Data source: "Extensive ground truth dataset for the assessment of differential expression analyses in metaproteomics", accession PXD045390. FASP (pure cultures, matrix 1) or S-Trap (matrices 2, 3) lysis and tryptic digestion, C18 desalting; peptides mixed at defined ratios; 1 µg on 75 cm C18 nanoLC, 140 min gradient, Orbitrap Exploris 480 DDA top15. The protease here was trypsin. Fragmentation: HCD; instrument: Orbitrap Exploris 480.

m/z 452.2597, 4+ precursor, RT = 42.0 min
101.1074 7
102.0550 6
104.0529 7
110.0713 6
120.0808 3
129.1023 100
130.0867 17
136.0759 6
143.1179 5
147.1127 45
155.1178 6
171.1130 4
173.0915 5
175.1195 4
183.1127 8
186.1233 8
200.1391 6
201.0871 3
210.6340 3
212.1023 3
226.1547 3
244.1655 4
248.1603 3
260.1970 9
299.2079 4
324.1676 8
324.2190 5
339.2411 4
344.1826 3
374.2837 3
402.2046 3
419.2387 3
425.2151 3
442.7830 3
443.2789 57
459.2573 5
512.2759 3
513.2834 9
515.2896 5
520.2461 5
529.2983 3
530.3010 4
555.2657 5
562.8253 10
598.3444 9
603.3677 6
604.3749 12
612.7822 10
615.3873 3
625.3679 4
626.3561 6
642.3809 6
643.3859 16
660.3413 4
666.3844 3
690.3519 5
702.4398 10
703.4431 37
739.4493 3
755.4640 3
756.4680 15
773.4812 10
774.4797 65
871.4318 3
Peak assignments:
y1 147.1127
y2 248.1603
y4 459.2573
y10(2+) 562.8253
y11(2+) 598.3444
b2(2+) 129.1023
y1-NH3 130.0867
y3-NH3(2+) 173.0915
y6-H2O 625.3679
y6-NH3 626.3561
a1 101.1074
immonium E 102.0550
Rank 1: KKPEQAVERPALPNTK - 0.99
PTMs: none
Intensity explained: 34%
Cleavages seen: 6 of 15
Likely also present: KAVTEIIK, 2+, precursor 451.29. Ions: b2 200.1391, y2 260.1970, b3 299.2079, b5 529.2983, y5 603.3677, b6 642.3809, y6 702.4398, b7 755.4640, y7 773.4812